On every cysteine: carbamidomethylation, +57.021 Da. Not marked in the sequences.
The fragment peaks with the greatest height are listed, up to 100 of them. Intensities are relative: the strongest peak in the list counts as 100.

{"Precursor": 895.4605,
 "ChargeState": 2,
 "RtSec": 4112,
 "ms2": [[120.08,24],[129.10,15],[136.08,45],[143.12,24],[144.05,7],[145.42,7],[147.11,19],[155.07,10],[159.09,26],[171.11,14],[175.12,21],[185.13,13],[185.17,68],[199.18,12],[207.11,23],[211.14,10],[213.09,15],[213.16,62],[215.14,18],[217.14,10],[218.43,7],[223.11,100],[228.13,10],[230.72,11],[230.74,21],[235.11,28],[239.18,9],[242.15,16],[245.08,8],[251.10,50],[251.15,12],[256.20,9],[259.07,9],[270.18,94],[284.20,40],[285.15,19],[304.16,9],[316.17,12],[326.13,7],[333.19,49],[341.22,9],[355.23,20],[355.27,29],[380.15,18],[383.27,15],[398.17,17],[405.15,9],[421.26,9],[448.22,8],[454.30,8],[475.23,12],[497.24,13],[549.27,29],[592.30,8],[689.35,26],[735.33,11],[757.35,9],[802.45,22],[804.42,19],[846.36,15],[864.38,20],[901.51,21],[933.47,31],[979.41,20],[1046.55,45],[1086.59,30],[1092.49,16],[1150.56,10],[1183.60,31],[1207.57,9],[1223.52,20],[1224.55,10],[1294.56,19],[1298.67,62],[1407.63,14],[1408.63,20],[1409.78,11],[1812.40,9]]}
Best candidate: VLGILAMIDEGETDWK [0.99]
Modified residues: none; Molecular formula: C80H128N18O26S; Precursor mass error: +5.4 ppm; Share of listed intensity explained: 36%; Cleavages seen: 13 of 15; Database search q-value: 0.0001; Measured neutral mass: 1788.906 Da; Stretches of unproven order: V1-L2, G11-E12
Ions assigned: y1-H2O at 129.10, y1 at 147.11, immonium W at 159.09, a2 at 185.17, b2 at 213.16, b3 at 270.18, int(LGI) at 284.20, y2-NH3 at 316.17, y2 at 333.19, int(GILA) at 355.23, a4 at 355.27, b4 at 383.27, y3 at 448.22, y4 at 549.27, y6 at 735.33, y7-H2O at 846.36, y7 at 864.38, y8 at 979.41, y9 at 1092.49, y10 at 1223.52, y11 at 1294.56

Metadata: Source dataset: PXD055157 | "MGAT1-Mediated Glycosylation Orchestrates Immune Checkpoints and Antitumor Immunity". This one is from Homo sapiens. Conditions of this sample: strain: MDA-MB-468; material: cell lysate; extract: anti-Flag immunopurification, on-bead digest. The digest was prepared with trypsin. Fragmentation: HCD; instrument: Q Exactive Plus.